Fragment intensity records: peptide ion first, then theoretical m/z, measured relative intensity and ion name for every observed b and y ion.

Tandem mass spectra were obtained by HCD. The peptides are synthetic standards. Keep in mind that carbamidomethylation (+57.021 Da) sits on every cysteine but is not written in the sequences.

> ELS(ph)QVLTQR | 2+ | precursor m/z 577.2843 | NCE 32
175.119	13	y1
243.134	6	b2
303.178	16	y2
404.225	63	y3
410.132	2	b3
517.309	100	y4
616.378	49	y5
744.436	11	y6
911.435	9	y7

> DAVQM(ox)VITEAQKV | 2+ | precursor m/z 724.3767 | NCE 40
118.086	6	y1
187.071	100	b2
246.181	95	y2
286.140	46	b3
374.240	16	y3
414.198	14	b4
445.277	33	y4
561.234	22	b5
574.320	15	y5
660.302	5	b6
675.367	37	y6
788.451	25	y7
887.520	12	y8
1034.555	6	y9

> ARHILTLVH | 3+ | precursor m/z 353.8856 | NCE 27
156.077	91	y1
183.106	10	b3 2+
228.146	17	b2
239.648	9	b4 2+
255.145	28	y2
296.190	7	b5 2+
346.714	7	b6 2+
348.226	3	y6 2+
365.204	100	b3
368.229	9	y3
403.256	2	b7 2+
469.277	35	y4
478.288	51	b4
582.361	15	y5
591.373	4	b5
692.420	7	b6
805.504	7	b7

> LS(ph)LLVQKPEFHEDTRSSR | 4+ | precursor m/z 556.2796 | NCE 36
175.119	4	y1
281.090	2	b2
303.670	40	y5 2+
349.183	2	y3
361.183	2	y6 2+
394.174	1	b3
454.213	4	y11 3+
494.234	5	y8 2+
496.911	4	y12 3+
539.596	2	b13 3+
567.768	12	y9 2+
572.620	6	y14 3+
573.278	2	b14 3+
606.332	9	y5
610.315	4	y15 3+
632.289	6	y10 2+
680.816	100	y11 2+
721.359	2	y6
744.863	27	y12 2+
808.890	22	b13 2+
858.427	18	y14 2+
859.413	6	b14 2+
914.969	2	y15 2+

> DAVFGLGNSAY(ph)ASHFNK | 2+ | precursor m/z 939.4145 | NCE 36
147.113	14	y1
187.071	100	b2
261.156	26	y2
286.140	80	b3
408.224	34	y3
433.208	12	b4
490.230	19	b5
545.283	51	y4
552.729	4	y9 2+
632.315	43	y5
638.261	6	y11 2+
703.352	39	y6
946.382	29	y7
1017.419	23	y8
1104.451	30	y9
1218.494	18	y10
1275.515	47	y11

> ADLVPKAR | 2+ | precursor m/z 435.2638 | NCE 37
175.119	26	y1
187.071	10	b2
236.156	12	y4 2+
246.156	4	y2
300.155	18	b3
374.251	6	y3
471.304	100	y4
570.372	13	y5
683.456	7	y6
798.483	2	y7

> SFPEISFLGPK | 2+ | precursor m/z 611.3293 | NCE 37
147.113	5	y1
235.108	12	b2
244.166	26	y2
301.187	54	y3
414.271	26	y4
461.203	2	b4
494.279	41	y9 2+
561.340	17	y5
574.287	7	b5
648.372	59	y6
761.456	100	y7
890.498	77	y8
987.551	48	y9

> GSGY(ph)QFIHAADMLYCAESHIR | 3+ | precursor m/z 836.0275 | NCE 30
145.061	3	b2
175.119	12	y1
202.082	1	b3
256.651	1	y4 2+
288.203	9	y2
356.690	5	y6 2+
425.262	8	y3
436.706	23	y7 2+
445.112	8	b4
485.695	4	b8 2+
512.294	27	y4
518.237	34	y8 2+
521.213	7	b9 2+
556.732	4	b10 2+
573.170	3	b5
574.779	11	y9 2+
614.245	83	b11 2+
640.300	9	y10 2+
641.337	31	y5
679.765	16	b12 2+
697.813	4	y11 2+
712.374	59	y6
720.239	4	b6
733.332	4	y12 2+
736.307	9	b13 2+
768.850	5	y13 2+
817.839	4	b14 2+
833.323	5	b7
837.380	31	y14 2+
872.404	100	y7
893.922	10	y15 2+
967.456	11	y16 2+
970.382	6	b8
1031.485	6	y17 2+
1035.468	85	y8
1041.419	6	b9
1148.552	17	y9
1153.000	4	y18 2+
1166.482	3	b20 2+
1181.511	4	y19 2+
1227.483	21	b11
1279.592	5	y10
1358.524	17	b12
1394.619	4	y11
1465.656	3	y12
1471.608	14	b13
1536.693	2	y13
1634.671	3	b14

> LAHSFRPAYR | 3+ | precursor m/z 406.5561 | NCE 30
175.119	24	y1
185.128	6	b2
322.187	5	b3
331.690	1	y5 2+
338.182	2	y2
405.224	15	y6 2+
409.219	1	y3
448.741	100	y7 2+
506.272	25	y4
517.270	73	y8 2+
552.789	61	y9 2+

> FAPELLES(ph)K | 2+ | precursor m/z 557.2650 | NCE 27
147.113	10	y1
219.113	45	b2
314.111	3	y2
443.154	3	y3
448.212	100	y7 2+
483.731	4	y8 2+
556.238	5	y4
558.292	2	b5
669.322	11	y5
895.417	76	y7
966.454	5	y8